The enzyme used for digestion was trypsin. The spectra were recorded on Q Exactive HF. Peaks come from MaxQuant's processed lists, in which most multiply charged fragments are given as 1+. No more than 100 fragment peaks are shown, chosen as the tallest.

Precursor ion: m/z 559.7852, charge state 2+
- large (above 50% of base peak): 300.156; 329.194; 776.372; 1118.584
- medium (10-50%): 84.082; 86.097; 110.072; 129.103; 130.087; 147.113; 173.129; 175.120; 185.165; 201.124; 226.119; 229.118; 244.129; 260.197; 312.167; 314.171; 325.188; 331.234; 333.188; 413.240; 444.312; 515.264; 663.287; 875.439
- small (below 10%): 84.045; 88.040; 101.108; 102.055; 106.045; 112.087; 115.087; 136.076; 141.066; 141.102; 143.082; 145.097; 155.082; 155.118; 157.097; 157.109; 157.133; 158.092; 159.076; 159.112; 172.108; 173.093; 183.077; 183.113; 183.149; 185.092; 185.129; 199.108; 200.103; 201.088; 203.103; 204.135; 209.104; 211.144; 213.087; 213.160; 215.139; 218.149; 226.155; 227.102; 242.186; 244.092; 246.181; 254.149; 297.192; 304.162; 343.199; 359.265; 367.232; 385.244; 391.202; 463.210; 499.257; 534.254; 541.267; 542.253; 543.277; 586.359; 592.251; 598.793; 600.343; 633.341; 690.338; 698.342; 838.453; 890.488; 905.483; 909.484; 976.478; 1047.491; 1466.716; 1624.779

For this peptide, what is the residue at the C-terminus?
It is arginine (R).

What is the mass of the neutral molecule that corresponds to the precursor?
1117.556 Da, i.e. (m/z − 1.00728) × 2.

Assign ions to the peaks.
ion	m/z
E-H2O immonium	84.045
L/I immonium	86.097
E immonium	102.055
R-NH3 immonium	112.087
a2+	115.087
b2+	143.082
y1-H2O+	157.109
y1-NH3+	158.092
y1+	175.120
b3-H2O+	226.119
b3+	244.129
int IAE	314.171
b4-H2O+	325.188
b4+	343.199
int ATVI	385.244
int VIAE	413.240
y4+	463.210
y10-H2O++	515.264
y5+	592.251
y6+	663.287
y7+	776.372
y8+	875.439
y9+	976.478

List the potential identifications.
- AATVIAEC[+57.0215]GAR [very high]

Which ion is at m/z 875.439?
m/z 875.439, ion y8+, the last 8 residues (VIAECGAR), charge 1+.

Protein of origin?
Linear gramicidin synthase subunit B (lgrB1, A0ABY3YSQ8), residues 1538 to 1548.

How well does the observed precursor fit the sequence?
The calculated m/z comes out at 559.7848, for an error of +0.8 ppm.

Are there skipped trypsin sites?
None were missed.